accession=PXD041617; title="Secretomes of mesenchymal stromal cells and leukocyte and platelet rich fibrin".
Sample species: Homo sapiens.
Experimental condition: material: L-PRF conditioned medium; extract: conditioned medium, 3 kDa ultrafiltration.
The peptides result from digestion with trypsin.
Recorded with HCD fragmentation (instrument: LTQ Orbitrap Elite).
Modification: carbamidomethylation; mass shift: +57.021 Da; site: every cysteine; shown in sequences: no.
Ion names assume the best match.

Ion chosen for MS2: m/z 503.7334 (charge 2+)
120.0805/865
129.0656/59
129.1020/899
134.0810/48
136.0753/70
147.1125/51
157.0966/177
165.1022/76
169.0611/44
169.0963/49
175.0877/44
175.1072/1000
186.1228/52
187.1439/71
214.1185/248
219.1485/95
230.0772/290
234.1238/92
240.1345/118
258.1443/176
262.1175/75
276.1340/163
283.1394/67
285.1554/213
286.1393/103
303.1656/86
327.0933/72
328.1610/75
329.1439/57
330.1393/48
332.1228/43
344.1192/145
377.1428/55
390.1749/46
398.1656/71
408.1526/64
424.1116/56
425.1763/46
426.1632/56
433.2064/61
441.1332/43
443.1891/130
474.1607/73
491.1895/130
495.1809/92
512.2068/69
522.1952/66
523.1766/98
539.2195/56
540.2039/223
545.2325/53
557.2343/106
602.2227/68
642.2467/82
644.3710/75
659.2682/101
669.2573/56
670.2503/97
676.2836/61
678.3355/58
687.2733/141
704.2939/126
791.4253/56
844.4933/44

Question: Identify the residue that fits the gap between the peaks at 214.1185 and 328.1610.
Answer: Spacing 114.0425 -> asparagine (N), residue mass 114.0429.

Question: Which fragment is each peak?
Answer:
y2 175.1072
y3 303.1656
b3 214.1185
b4 328.1610
b5 443.1891
b6 557.2343
b7 704.2939
y2-H2O 157.0966
y3-H2O 285.1554
y3-NH3 286.1393
y4-NH3 433.2064
b5-H2O 425.1763
b5-NH3 426.1632
b6-H2O 539.2195
b6-NH3 540.2039
b7-NH3 687.2733
a3 186.1228
int(ND) 230.0772
int(NF-CO) 234.1238
int(NF) 262.1175
int(FQ) 276.1340
int(VND) 329.1439
int(NDN) 344.1192
int(DNF) 377.1428
int(NFQ) 390.1749
int(NDNF) 491.1895
imm F 120.0805

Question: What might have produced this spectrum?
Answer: GGVNDNFQGV - almost certain, 99%

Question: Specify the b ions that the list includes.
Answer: b3, b4, b5, b6 and b7.

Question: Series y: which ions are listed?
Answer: y2 and y3.

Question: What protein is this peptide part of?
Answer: Thrombospondin-1 (THBS1, P07996), residues 202 to 211.